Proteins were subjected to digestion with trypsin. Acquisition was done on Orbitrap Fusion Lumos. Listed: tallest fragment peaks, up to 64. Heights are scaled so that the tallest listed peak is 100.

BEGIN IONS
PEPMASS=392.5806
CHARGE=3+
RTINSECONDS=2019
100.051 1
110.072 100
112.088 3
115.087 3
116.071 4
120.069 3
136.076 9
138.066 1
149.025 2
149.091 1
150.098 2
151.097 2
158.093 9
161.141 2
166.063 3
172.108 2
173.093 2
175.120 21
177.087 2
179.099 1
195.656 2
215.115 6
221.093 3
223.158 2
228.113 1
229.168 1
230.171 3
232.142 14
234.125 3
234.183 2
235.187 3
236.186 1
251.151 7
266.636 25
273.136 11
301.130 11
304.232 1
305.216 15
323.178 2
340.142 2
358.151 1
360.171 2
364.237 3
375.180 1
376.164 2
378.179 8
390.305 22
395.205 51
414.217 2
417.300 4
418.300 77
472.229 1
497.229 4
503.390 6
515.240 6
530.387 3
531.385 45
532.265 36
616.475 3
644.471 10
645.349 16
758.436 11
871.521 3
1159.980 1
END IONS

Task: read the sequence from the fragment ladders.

From precursor m/z 392.5806 and charge 3+, the neutral mass comes to 1174.720 Da.

Stepping through the y ions from the C-terminus, beginning from water plus a proton (19.018):
y1 175.120: +156.102 = R
y2 232.142: +57.022 = G
y3 395.205: +163.063 = Y
y4 532.265: +137.060 = H
y5 645.349: +113.084 = L/I
y6 758.436: +113.087 = L/I
Beyond the last y ion, up to the whole peptide (MH+): 417.29 = L/I with the terminal +304.21

b ions in order from the N-terminus, measured from a proton (1.007):
b1 418.300: +417.293 = L/I with the terminal +304.21
b2 531.385: +113.085 = L/I
b3 644.471: +113.086 = L/I

The spectrum matches (+304.21)-LLLHYGR, whose calculated mass is 1174.715 Da. The ladders do not distinguish L from I.

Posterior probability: 0.99
Fragment annotation: 110.072: imm. H, 112.088: imm. R-NH3, 136.076: imm. Y, 158.093: y1-NH3, 175.120: y1, 215.115: y2-NH3, 221.093: YG internal, 223.158: LH-CO internal, 232.142: y2, 251.151: LH internal, 266.636: y4²⁺, 273.136: HY-CO internal, 301.130: HY internal, 305.216: whole tag, 323.178: y5²⁺, 358.151: HYG internal, 364.237: LLH internal, 378.179: y3-NH3, 390.305: a1, 395.205: y3, 414.217: LHY internal, 418.300: b1, 503.390: a2, 515.240: y4-NH3, 531.385: b2, 532.265: y4, 616.475: a3, 644.471: b3, 645.349: y5, 758.436: y6